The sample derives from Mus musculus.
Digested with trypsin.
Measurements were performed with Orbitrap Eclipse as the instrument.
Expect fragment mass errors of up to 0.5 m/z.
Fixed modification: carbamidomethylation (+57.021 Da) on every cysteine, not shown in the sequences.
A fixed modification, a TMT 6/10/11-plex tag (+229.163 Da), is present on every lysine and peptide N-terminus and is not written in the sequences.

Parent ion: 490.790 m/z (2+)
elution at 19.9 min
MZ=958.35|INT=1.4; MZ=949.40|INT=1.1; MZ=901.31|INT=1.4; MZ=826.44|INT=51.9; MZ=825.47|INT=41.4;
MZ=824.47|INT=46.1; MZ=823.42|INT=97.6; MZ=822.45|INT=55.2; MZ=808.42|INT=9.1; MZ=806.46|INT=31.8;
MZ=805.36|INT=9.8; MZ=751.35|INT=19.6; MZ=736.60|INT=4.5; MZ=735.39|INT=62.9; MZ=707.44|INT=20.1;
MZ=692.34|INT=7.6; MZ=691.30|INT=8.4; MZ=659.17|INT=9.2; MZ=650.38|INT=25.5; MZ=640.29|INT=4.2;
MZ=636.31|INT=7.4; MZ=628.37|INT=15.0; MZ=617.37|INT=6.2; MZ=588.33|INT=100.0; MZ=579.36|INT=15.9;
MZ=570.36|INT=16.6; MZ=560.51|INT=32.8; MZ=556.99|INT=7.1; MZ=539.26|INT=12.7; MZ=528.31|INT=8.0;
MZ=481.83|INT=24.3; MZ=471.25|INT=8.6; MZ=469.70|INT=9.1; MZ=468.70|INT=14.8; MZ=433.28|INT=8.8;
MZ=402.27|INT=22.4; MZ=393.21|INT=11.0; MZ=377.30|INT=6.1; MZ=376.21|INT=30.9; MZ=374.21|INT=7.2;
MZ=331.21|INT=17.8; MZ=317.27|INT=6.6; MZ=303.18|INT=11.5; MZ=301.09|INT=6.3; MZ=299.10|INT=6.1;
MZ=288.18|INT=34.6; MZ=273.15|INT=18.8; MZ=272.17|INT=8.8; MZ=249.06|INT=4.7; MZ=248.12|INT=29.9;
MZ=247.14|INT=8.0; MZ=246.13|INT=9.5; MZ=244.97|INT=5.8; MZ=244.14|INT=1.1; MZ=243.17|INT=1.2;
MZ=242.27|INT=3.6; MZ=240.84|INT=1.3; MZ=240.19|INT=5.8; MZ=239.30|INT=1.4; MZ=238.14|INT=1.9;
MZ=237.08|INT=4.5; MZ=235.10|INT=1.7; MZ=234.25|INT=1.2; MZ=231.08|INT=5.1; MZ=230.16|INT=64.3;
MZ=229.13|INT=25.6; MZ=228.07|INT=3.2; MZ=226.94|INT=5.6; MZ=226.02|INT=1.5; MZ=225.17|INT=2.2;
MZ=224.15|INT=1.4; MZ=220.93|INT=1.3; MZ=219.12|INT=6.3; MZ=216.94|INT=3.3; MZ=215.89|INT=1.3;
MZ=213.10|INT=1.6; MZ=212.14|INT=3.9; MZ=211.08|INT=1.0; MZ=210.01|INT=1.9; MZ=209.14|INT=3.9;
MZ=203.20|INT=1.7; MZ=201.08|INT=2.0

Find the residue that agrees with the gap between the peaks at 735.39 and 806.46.
Peak-to-peak difference 71.07; matches alanine (A), residue mass 71.04.

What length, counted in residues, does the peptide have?
It has 7 residues.

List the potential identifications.
TASVFAR
Probability: 0.99
Could also be: none in contention

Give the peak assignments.
- y2-NH3, 229.13
- y2, 246.13
- a1, 303.18
- b1, 331.21
- a2, 374.21
- y3-NH3, 376.21
- y3-NH3 iso1, 377.30
- y3, 393.21
- b2, 402.27
- b3-H2O, 471.25
- parent-H2O²⁺, 481.83
- b4-H2O, 570.36
- y5, 579.36
- b4, 588.33
- y6, 650.38
- a5, 707.44
- b5, 735.39
- b6, 806.46

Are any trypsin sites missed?
There are none.

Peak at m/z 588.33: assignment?
That's b4 at m/z 588.33, in other words the first 4 residues (TASV), charge 1+.

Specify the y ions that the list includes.
y2, y3, y5 and y6.